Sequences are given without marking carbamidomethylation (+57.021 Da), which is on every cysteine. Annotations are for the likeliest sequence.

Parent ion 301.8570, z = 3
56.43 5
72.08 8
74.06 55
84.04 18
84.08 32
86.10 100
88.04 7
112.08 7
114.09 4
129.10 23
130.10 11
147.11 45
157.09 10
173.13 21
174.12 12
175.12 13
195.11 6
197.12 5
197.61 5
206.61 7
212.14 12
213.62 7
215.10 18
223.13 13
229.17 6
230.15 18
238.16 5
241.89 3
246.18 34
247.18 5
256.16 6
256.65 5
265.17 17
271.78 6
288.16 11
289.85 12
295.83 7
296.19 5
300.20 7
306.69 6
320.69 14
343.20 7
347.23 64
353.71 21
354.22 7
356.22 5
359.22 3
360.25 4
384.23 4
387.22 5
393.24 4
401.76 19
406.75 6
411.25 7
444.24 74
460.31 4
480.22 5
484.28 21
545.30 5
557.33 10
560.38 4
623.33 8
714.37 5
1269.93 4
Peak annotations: 147.11 = y1; 74.06 = y1++; 246.18 = y2; 347.23 = y3; 174.12 = y3++; 460.31 = y4; 401.76 = y7++; 230.15 = b2; 444.24 = b4; 557.33 = b5; 129.10 = y1-H2O; 393.24 = y7-NH3++; 212.14 = b2-H2O; 213.62 = b4-H2O++; 215.10 = internal-VD; 72.08 = imm V; 84.08 = imm K-NH3; 86.10 = imm L/I
Putative peptide: TKVDITVK (99%)
PTMs: none; Calculated monoisotopic mass: 902.5437 Da; Mass error: +6.1 ppm; Matched intensity: 59%; Backbone bonds with an ion: 6 of 7; Neutral mass: 902.549 Da; Stretches of unproven order: V3-D4

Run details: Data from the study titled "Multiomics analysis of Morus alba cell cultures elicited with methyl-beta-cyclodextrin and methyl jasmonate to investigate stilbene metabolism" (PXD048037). Origin (species): Morus alba. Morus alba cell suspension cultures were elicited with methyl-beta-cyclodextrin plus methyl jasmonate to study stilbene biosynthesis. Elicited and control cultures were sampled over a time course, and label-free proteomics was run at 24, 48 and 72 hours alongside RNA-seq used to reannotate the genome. Experimental condition: material: suspension culture cells; extract: total protein, phenol extraction, tryptic digest. Peptides were produced with trypsin as the protease. Instrument: 6550 iFunnel Q-TOF LC/MS (fragmentation by CID).